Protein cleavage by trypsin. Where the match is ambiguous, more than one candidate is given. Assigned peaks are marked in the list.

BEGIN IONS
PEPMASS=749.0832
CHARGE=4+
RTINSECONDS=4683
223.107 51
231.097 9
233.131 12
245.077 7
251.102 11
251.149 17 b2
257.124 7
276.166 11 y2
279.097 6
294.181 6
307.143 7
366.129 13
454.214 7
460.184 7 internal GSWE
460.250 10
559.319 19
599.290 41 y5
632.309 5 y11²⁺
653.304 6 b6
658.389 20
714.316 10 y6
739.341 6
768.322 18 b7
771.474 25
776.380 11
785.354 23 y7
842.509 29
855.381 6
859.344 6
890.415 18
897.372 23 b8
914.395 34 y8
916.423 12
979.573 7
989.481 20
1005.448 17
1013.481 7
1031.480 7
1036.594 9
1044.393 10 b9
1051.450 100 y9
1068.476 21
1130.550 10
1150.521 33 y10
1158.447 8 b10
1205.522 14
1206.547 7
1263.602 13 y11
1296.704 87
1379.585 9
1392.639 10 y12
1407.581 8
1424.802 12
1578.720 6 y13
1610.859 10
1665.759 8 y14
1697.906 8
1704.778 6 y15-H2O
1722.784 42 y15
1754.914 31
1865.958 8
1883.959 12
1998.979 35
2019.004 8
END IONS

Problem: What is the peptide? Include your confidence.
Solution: IHNSSNDEM(+15.99)NLGSWELVHEADGHETR (0.99)

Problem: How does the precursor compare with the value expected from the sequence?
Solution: Referenced to the computed m/z of 749.0824, the error is +1.0 ppm.

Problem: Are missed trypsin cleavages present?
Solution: Zero missed sites.